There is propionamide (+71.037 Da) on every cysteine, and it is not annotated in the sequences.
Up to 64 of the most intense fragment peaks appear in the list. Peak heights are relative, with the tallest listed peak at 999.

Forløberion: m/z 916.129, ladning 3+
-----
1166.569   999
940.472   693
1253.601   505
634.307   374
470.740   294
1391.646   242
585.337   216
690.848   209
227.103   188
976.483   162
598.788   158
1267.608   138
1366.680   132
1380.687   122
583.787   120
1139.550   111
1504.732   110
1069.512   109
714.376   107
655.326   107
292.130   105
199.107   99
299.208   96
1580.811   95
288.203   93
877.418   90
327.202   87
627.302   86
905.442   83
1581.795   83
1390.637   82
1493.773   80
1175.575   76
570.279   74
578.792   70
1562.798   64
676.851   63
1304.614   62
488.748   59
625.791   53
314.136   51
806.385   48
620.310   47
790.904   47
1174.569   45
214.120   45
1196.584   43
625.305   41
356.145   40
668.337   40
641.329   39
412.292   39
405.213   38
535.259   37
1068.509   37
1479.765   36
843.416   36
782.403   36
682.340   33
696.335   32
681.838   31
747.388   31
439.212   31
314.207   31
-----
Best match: APSSPNSHVVYQLLSPEPEEPAELR
Estimated probability: 99%
Runners-up: none in contention
Chemical formula: C121H188N32O41
Share of listed intensity explained: 77%
Bonds covered: 13 of 24
From protein: Cadherin-16 (CDH16, Q5E9G7)
Protein positions: 365-389
Stretches of unproven order: A1-V9, P21-E23, L24-R25
Peak assignments:
199.107 PE-CO internal
227.103 PE internal
288.203 y2
292.130 YQ internal
314.136 SPE internal
314.207 LLS internal
356.145 EPE internal
405.213 YQL internal
439.212 b9²⁺
470.740 y8²⁺
488.748 b10²⁺
535.259 y9²⁺
570.279 b11²⁺
583.787 y10²⁺
585.337 y5
625.305 b12-H2O²⁺
625.791 b12-NH3²⁺
627.302 y11²⁺
634.307 b12²⁺
681.838 b13-H2O²⁺
682.340 b13-NH3²⁺
690.848 b13²⁺
714.376 y6
747.388 b14²⁺
782.403 b15-NH3²⁺
790.904 b15²⁺
843.416 y7
877.418 b9
940.472 y8
976.483 b10
1069.512 y9
1139.550 b11
1166.569 y10
1253.601 y11
1267.608 b12
1366.680 y12
1380.687 b13
1479.765 y13
1493.773 b14
1562.798 b15-H2O
1580.811 b15

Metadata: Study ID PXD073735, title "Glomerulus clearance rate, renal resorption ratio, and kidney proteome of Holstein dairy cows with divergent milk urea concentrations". Sample organism: Bos taurus. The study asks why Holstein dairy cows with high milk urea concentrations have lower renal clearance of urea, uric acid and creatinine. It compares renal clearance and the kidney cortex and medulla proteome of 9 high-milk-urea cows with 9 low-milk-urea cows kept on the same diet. Sample conditions: strain: German Holstein; material: kidney cortex and medulla; medium: total mixed ration, 15% crude protein. The proteins underwent trypsin digestion. MS instrument: Q Exactive HF.